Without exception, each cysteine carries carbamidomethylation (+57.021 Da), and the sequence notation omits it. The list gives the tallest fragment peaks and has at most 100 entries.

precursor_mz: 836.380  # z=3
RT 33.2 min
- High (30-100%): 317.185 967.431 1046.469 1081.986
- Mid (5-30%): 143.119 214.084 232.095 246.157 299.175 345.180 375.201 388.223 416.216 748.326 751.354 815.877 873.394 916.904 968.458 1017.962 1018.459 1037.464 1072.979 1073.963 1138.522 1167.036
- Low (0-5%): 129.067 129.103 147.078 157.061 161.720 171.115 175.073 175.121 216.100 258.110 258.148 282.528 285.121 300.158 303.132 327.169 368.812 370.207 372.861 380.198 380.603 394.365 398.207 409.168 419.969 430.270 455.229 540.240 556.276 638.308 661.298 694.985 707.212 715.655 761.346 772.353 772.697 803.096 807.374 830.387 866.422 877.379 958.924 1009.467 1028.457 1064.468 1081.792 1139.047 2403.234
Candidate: SSGIAGTTSDEPERIEESGNDEAR 99%
Theoretical neutral mass: 2506.1055 Da
Bonds covered: 18 of 23
Species: Homo sapiens
Residues whose order the peaks leave open: E11-E13, R14-I15, G19-N20
Ion assignments: 1081.986: y20++, 1046.469: y19++, 967.431: y17++, 317.185: a4+, 815.877: b16++, 1018.459: y18++ isotope, 751.354: b15++, 232.095: b3+, 916.904: y16++, 214.084: b3-H2O+, 1072.979: y20-H2O++, 1017.962: y18++, 143.119: internal GI-CO, 1037.464: y19-H2O++, 345.180: b4+, 246.157: y2+, 873.394: y15++, 375.201: y3+, 416.216: b5+, 388.223: a5+, 1167.036: y22++, 299.175: internal GIAG, 1138.522: y21++, 748.326: y7+, 327.169: b4-H2O+, 638.308: y11++, 398.207: b5-H2O+, 1009.467: b20++, 171.115: internal GI, 830.387: p-H2O+++, 455.229: b6-H2O+, 175.073: b2+, 661.298: y6+, 807.374: b16-NH3++, 877.379: b10+, 556.276: b7-H2O+, 958.924: y17-NH3++, 157.061: b2-H2O+, 147.078: a2+, 129.067: internal AG, 258.148: internal SGI, 175.121: y1+

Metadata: Sample species: Homo sapiens. Precursors were fragmented using HCD.